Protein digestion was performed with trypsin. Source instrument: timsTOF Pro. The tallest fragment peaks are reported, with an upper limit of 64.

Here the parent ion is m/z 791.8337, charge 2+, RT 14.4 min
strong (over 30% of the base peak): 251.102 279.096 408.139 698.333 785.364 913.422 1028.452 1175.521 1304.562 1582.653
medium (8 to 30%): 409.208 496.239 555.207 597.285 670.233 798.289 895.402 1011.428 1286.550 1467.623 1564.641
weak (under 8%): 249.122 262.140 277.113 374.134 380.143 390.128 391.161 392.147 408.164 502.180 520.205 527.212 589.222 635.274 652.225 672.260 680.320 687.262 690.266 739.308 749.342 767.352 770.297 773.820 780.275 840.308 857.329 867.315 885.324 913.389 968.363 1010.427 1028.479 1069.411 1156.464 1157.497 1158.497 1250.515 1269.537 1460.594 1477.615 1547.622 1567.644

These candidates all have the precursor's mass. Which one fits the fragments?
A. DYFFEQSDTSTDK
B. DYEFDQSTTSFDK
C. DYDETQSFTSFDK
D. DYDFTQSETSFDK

It is B, DYEFDQSTTSFDK.

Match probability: 99%
Marked peaks:
251.10,a2
262.14,y2
279.10,b2
374.13,internal EFD-H2O
380.14,a3
390.13,b3-H2O
391.16,internal FDQ
392.15,internal EFD
408.14,b3
409.21,y3
496.24,y4
520.21,internal EFDQ
527.21,a4
555.21,b4
597.29,y5
652.23,b5-H2O
670.23,b5
680.32,y6-H2O
698.33,y6
767.35,y7-H2O
770.30,a6
780.28,b6-H2O
785.36,y7
798.29,b6
857.33,a7
867.32,b7-H2O
885.32,b7
913.42,y8
968.36,b8-H2O
1011.43,y9-NH3
1028.45,y9
1069.41,b9-H2O
1157.50,y10-H2O
1158.50,y10-NH3
1175.52,y10
1286.55,y11-H2O
1304.56,y11
1467.62,y12
1582.65,prec